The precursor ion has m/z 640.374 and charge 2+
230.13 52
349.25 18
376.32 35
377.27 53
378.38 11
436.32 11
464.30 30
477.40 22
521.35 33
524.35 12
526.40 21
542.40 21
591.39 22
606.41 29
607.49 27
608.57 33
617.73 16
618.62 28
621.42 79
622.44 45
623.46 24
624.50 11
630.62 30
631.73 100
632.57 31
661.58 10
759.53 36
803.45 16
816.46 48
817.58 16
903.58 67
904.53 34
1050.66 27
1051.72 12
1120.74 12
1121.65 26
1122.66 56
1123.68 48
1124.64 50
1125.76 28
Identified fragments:
- y1, 376.32
- y2, 477.40
- y3, 591.39
- y5, 759.53
- y6, 816.46
- y7, 903.58
- b1, 377.27
- b2, 464.30
- b3, 521.35
- b6, 803.45
- a1, 349.25
- a2, 436.32
- precursor-H2O++, 631.73
- b1 13C, 378.38
- y6 13C, 817.58
Proposed sequence: [+229.1629]-FSGPANTK[+229.1629] (very strong, 99%)
Molecular formula: C52[13C]8H96N12[15N]2O16; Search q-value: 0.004; Cleavage: one end was not made by the enzyme; Stretches of unproven order: P4-A5

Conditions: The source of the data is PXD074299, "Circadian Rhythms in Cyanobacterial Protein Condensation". Taxonomy: Synechococcus elongatus PCC 7942 = FACHB-805. The study asks how the circadian clock controls glycogen metabolism in the cyanobacterium Synechococcus elongatus PCC 7942, focusing on rhythmic condensation of glycogen synthase GlgA. Cells collected at dawn and dusk were separated into insoluble pellet and soluble supernatant fractions, and their proteomes were compared by TMT-labelled quantitative proteomics. The sample: strain: PCC 7942; time: dusk; extract: soluble supernatant fraction. The protease used was trypsin. The spectra come from Orbitrap Fusion Lumos, and fragmentation was by CID. Fragments were measured at unit resolution, so match them within 0.5 m/z.